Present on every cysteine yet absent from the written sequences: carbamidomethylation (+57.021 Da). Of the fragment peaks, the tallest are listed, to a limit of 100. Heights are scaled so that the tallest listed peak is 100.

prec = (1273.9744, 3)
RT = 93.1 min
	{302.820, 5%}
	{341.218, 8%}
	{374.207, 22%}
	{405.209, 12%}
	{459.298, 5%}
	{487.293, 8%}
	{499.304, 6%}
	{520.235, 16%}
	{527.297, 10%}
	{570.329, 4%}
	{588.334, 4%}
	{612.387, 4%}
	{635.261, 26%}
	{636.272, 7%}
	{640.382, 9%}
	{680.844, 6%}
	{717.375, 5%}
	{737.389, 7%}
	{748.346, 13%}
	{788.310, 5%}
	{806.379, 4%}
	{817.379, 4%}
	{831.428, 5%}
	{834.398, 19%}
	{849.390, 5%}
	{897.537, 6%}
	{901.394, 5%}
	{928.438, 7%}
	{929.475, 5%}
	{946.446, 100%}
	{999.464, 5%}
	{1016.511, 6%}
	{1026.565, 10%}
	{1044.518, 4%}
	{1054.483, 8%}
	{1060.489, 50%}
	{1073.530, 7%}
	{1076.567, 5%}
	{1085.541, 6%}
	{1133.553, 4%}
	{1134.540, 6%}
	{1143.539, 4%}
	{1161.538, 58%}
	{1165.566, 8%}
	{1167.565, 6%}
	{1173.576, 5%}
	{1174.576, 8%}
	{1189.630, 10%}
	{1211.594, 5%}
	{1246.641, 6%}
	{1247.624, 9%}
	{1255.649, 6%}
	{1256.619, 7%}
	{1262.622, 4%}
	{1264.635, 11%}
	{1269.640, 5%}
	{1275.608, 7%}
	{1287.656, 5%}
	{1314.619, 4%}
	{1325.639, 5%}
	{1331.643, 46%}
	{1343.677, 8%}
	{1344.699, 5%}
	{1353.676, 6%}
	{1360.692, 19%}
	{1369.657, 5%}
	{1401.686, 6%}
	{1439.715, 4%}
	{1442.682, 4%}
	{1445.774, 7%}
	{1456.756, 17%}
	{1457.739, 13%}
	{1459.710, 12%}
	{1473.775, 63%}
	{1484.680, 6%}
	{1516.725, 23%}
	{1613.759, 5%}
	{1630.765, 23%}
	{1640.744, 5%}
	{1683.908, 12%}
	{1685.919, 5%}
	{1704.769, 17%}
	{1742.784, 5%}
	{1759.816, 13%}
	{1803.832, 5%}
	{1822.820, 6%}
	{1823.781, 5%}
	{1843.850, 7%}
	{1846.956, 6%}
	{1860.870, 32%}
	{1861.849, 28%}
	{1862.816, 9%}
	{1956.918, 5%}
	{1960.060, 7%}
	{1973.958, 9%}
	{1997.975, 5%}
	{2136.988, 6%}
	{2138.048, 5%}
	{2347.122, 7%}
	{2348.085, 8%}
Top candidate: LLNWIKEEYGNIPIYITENGQGLTNPTLDDTER
Match probability: 0.99
Theoretical neutral mass: 3818.9003 Da | Matched intensity: 70% | From protein: Lactase/phlorizin hydrolase (Lct, F8VPT3) | Measured neutral mass: 3818.901 Da | Order not shown by the fragments: L1-N3, K6-E8, P13-I14, G22-L23, T31-R33
Fragment annotation: 405.209: y3+; 520.235: y4+; 635.261: y5+; 748.346: y6+; 849.390: y7+; 946.446: y8+; 1060.489: y9+; 1161.538: y10+; 1331.643: y12+; 1459.710: y13+; 1516.725: y14+; 1630.765: y15+; 1759.816: y16+; 1860.870: y17+; 1973.958: y18+; 2136.988: y19+; 2347.122: y21+; 1287.656: y23++; 341.218: b3+; 527.297: b4+; 640.382: b5+; 1026.565: b8+; 1189.630: b9+; 1246.641: b10+; 1360.692: b11+; 680.844: b11++; 1473.775: b12+; 737.389: b12++; 1683.908: b14+; 1846.956: b15+; 1960.060: b16+; 928.438: y8-H2O+; 1143.539: y10-H2O+; 1256.619: y11-H2O+; 1314.619: y12-NH3+; 1442.682: y13-NH3+; 1613.759: y15-NH3+; 1742.784: y16-NH3+; 1843.850: y17-NH3+; 1956.918: y18-NH3+; 1165.566: y21-NH3++; 1343.677: b11-NH3+; 1456.756: b12-NH3+; 1264.635: b22-H2O++; 499.304: a4+; 612.387: a5+; 1445.774: a12+; 374.207: internal PIY; 487.293: internal IPIY; 588.334: internal PIYIT
Looks chimeric with: ILQSSSEVGYDAMLGDFVNM[Oxidation]VEK (2+, m/z 1274.60): 1054.483: y9+; 1167.565: y10+; 1369.657: y12+; 1484.680: y13+; 1704.769: y15+; 1803.832: y16+

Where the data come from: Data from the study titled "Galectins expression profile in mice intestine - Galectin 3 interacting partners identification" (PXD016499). The analysed material came from Mus musculus. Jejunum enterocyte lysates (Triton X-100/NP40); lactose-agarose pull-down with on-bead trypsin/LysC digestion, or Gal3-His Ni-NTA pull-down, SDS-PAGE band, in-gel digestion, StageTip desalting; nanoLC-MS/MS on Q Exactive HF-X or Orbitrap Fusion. Experimental condition: strain: C57BL/6; material: jejunum enterocytes. Protease for the digest: trypsin. The method of fragmentation was HCD.